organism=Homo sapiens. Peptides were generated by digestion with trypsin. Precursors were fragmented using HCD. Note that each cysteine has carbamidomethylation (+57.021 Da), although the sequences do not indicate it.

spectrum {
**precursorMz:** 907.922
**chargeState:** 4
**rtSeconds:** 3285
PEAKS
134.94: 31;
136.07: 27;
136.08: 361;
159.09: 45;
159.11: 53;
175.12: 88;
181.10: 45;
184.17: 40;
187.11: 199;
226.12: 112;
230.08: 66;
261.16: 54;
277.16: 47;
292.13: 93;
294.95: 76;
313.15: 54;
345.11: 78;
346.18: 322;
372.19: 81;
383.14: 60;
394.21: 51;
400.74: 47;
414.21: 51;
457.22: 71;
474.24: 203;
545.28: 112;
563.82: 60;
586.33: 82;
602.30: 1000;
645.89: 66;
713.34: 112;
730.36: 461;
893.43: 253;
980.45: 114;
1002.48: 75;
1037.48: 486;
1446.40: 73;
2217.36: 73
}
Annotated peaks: 175.12 y1; 346.18 y3; 474.24 y4; 545.28 y5; 602.30 y6; 730.36 y7; 893.43 y8; 980.45 y9; 1037.48 y10; 187.11 b2; 372.19 b4; 457.22 y4-NH3; 226.12 b3-H2O; 159.11 a2; 230.08 internal-ND; 292.13 internal-YQ; 313.15 internal-PQS; 345.11 internal-NDD; 136.08 immonium Y; 159.09 immonium W
Top candidate: VSGQPQSVTASSDKAFEDWLNDDLGSYQGAQGNR picked at isotope +1 - high
Mods: none | Elemental formula: C153H231N45O58 | Explained intensity: 80% | Cleavages seen: 11 of 33 | Protein match: ADP-ribosylation factor GTPase-activating protein 1 (ARFGAP1, Q8N6T3) | Taxon: Homo sapiens | Neutral mass: 3627.659 Da (M+1 peak)